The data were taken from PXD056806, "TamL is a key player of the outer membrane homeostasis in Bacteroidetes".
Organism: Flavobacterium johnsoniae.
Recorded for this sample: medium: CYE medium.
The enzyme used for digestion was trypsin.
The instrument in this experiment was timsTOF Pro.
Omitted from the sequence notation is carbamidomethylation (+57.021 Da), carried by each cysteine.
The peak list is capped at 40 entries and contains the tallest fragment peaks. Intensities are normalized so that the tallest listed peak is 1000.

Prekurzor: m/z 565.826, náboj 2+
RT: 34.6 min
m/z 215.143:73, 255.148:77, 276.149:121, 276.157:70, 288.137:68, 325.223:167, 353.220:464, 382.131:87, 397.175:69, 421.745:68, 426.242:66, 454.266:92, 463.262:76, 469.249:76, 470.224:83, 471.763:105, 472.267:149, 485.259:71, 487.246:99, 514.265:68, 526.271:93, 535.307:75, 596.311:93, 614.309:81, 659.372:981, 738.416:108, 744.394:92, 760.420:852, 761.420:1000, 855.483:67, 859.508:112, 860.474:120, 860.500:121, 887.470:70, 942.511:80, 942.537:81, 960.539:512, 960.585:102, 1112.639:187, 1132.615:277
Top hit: GLTVTGQVVEK (confidence 0.90)
Molecular formula: C49H87N13O17
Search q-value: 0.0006
Protein: Outer membrane receptor proteins, mostly Fe transport (SAMN05444388_10725, A0A1M5QGR1)
Taxon: Flavobacterium johnsoniae
Observed mass: 1129.637 Da
Residues whose order the peaks leave open: G1-L2, T3-V4, G6-V9, E10-K11
Peak labels:
m/z 276.157: y2
m/z 353.220: b4-H2O
m/z 454.266: b5-H2O
m/z 471.763: y9-H2O++
m/z 472.267: y9-NH3++
m/z 659.372: y6
m/z 738.416: b8-H2O
m/z 760.420: y7
m/z 855.483: b9
m/z 942.537: y9-H2O
m/z 960.539: y9